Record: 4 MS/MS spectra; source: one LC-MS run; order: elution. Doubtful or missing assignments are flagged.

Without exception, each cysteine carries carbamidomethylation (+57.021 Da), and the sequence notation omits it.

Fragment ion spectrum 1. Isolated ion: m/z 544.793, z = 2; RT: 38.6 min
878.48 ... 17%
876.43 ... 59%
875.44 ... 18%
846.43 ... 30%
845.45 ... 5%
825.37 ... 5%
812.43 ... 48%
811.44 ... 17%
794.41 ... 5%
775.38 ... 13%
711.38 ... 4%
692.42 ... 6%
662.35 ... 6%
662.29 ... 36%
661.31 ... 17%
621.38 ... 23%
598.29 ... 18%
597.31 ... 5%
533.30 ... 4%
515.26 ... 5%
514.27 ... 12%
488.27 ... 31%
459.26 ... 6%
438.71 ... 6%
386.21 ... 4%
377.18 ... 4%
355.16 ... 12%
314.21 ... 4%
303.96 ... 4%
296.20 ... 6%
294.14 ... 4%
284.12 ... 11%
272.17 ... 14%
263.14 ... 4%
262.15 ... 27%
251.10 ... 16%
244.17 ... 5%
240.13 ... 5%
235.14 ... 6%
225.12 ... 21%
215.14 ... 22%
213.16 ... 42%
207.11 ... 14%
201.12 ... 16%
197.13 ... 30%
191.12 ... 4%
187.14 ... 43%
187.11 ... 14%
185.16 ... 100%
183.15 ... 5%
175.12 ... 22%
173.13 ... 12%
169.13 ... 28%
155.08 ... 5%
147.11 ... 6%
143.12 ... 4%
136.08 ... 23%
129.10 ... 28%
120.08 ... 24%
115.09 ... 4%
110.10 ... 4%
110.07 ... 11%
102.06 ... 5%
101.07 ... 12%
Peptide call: VITIM(+15.99)Q(+0.98)NPR, probability 0.90; or VITIM(+15.99)QN(+0.98)PR, probability 0.10
Same sequence; the site is what is uncertain.
Elemental formula: C46H81N13O15S; Bond coverage: 7 of 8
Marked peaks for the leading candidate:
- 175.12: y1
- 185.16: a2
- 213.16: b2
- 272.17: y2
- 296.20: b3-H2O
- 314.21: b3
- 386.21: y3
- 438.71: y7²⁺
- 515.26: y4
- 598.29: y5-CH4SO
- 662.29: y5
- 711.38: y6-CH4SO
- 775.38: y6
- 812.43: y7-CH4SO
- 876.43: y7

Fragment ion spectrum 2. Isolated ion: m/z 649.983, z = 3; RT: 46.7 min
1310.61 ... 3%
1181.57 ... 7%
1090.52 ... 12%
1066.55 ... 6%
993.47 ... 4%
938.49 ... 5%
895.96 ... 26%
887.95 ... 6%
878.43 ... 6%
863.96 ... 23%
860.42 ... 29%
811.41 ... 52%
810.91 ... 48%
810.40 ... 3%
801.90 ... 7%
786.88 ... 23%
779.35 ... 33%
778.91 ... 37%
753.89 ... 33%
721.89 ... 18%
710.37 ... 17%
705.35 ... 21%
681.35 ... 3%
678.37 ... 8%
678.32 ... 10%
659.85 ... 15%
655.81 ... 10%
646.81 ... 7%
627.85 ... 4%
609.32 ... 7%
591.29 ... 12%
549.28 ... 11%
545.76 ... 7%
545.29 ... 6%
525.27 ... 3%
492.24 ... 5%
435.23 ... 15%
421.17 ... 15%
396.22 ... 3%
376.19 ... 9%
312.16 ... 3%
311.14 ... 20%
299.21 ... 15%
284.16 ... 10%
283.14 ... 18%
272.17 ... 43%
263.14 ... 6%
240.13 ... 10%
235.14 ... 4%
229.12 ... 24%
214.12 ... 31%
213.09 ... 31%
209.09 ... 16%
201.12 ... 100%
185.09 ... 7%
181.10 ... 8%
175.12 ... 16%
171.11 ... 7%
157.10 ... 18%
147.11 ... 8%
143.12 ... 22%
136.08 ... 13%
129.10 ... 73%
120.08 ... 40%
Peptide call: DIFYVEN(+0.98)QKEYENKK, probability 0.95
Elemental formula: C88H130N20O30; Bond coverage: 10 of 14; Source protein: Phosphorylated adapter RNA export protein (Phax, Q9JJT9)
Marked peaks:
- 120.08: imm. F
- 129.10: y1-H2O
- 136.08: imm. Y
- 147.11: y1
- 201.12: a2
- 229.12: b2
- 376.19: b3
- 525.27: y8-NH3²⁺
- 591.29: y9²⁺
- 646.81: y10-H2O²⁺
- 655.81: y10²⁺
- 681.35: y5
- 705.35: y11²⁺
- 786.88: y12²⁺
- 810.40: y6
- 860.42: y13²⁺
- 938.49: y7
- 1066.55: y8
- 1181.57: y9
- 1310.61: y10

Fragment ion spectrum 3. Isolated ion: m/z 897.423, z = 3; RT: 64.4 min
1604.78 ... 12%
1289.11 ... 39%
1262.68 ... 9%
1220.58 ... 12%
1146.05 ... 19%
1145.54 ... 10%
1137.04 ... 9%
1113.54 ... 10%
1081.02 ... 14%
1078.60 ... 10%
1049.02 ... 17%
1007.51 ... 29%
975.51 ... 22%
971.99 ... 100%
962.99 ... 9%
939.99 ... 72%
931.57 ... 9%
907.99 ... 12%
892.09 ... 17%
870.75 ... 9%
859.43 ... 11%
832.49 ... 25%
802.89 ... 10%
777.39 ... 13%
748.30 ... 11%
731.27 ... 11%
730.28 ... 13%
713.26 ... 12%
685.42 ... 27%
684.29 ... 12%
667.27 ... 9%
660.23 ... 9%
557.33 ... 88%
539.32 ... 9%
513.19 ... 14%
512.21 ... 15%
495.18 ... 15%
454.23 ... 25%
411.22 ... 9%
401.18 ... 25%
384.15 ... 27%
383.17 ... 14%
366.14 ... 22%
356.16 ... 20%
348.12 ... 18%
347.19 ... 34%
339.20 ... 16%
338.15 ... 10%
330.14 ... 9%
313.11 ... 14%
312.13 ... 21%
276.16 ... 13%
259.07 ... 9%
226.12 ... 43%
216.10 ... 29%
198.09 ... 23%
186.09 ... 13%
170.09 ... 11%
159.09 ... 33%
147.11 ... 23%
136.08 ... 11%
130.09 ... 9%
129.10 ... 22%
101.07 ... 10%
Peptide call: GGTNAEM(+15.99)APQIDYTM(+31.99)MVFKPIAEK, probability 0.45; or GGTNAEM(+15.99)APQIDYTMM(+31.99)VFKPIAEK, probability 0.45
Same sequence; the site is what is uncertain.
Source protein: RNA 3'-terminal phosphate cyclase (RtcA, Q9D7H3)
Marked peaks for the leading candidate:
- 101.07: imm. Q
- 129.10: y1-H2O
- 130.09: y1-NH3
- 136.08: imm. Y
- 147.11: y1
- 186.09: internal NA
- 198.09: b3-H2O
- 216.10: b3
- 226.12: internal PQ
- 276.16: y2
- 312.13: b4-H2O
- 313.11: b4-NH3
- 330.14: b4
- 339.20: internal PQI
- 347.19: y3
- 348.12: internal AEM(+15.99)
- 383.17: b5-H2O
- 384.15: b5-NH3
- 401.18: b5
- 411.22: internal PIAE
- 454.23: internal PQID
- 512.21: b6-H2O
- 513.19: b6-NH3
- 539.32: y5-H2O
- 557.33: y5
- 660.23: b7-NH3
- 684.29: b8-CH4SO
- 685.42: y6
- 730.28: b8-H2O
- 731.27: b8-NH3
- 748.30: b8
- 802.89: y13²⁺
- 832.49: y7
- 859.43: y14²⁺
- 962.99: y16-H2O²⁺
- 971.99: y16²⁺
- 1007.51: y17²⁺
- 1049.02: y18-CH4SO²⁺
- 1081.02: y18²⁺
- 1113.54: y19-CH4SO²⁺
- 1137.04: y19-NH3²⁺
- 1145.54: y19²⁺
- 1146.05: y19²⁺+i
- 1604.78: y13

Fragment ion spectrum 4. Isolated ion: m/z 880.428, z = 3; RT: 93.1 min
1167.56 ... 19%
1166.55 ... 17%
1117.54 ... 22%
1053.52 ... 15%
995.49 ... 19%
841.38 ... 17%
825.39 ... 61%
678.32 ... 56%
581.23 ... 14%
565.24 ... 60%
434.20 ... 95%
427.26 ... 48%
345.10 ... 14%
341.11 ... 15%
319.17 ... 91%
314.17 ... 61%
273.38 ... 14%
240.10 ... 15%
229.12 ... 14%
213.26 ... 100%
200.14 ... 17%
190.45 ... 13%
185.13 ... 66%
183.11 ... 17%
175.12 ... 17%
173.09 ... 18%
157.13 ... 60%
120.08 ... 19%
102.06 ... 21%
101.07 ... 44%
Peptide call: AIELLM(+15.99)ETAEVEQNGGLFIMN(+0.98)GSR, probability 0.99
Elemental formula: C112H183N29O40S2; Bond coverage: 12 of 23; Source protein: Phosphorylated adapter RNA export protein (Phax, Q9JJT9)
Marked peaks:
- 101.07: imm. Q
- 102.06: imm. E
- 120.08: imm. F
- 157.13: a2
- 173.09: internal TA
- 175.12: y1
- 185.13: b2
- 229.12: internal EV
- 314.17: b3
- 319.17: y3
- 427.26: b4
- 434.20: y4
- 565.24: y5
- 678.32: y6
- 825.39: y7
- 995.49: y9
- 1117.54: b10
- 1166.55: y11
- 1167.56: y11+i

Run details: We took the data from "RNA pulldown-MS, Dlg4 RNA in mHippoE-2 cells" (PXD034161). Species of origin: Mus musculus. The study seeks RNA-binding proteins that prefer m6A-modified RNA, using a biotinylated RNA bait from a known m6A site in the Dlg4 (PSD-95) mRNA 3'-UTR. Lysates of a mouse hippocampal cell line were pulled down with m6A-RNA, unmodified A-RNA or no RNA, and the eluates were compared by proteomics. Conditions of this sample: strain: mHippoE-2; material: hippocampal cell line lysate; extract: RNA pulldown, streptavidin-agarose, biotin elution. Proteins were cut into peptides with trypsin. Tandem mass spectra were obtained on Q Exactive HF.